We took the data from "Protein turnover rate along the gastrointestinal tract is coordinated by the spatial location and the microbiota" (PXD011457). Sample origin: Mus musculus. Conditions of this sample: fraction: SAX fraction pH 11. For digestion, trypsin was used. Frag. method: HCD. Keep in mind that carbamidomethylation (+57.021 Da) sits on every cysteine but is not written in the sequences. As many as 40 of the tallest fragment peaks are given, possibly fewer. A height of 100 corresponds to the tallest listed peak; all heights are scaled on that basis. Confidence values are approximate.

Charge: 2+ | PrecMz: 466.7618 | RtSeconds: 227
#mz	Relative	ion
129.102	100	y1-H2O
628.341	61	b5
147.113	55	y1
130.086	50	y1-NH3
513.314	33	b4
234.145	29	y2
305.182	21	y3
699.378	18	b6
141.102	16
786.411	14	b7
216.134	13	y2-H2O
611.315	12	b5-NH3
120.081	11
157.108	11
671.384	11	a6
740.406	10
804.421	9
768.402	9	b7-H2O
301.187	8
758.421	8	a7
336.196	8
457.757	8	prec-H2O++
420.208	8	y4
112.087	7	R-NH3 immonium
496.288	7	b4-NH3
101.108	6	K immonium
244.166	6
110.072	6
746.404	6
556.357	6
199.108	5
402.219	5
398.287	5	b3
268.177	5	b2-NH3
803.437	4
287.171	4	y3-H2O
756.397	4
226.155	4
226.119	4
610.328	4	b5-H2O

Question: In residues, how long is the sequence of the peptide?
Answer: A total of 8 residues.

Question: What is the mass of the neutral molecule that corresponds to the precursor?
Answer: Neutral mass: 931.509 Da; formula: (m/z − 1.00728) × 2.

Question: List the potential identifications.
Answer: RKLDDASK
Est. probability: 99%
Runners-up: none close

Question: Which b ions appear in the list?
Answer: b3, b4, b5, b6 and b7.

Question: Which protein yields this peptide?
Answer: Protein transport protein Sec31A (Sec31a, Q3UPL0), residues 1151 to 1158.

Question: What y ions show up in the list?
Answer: y1, y2, y3 and y4.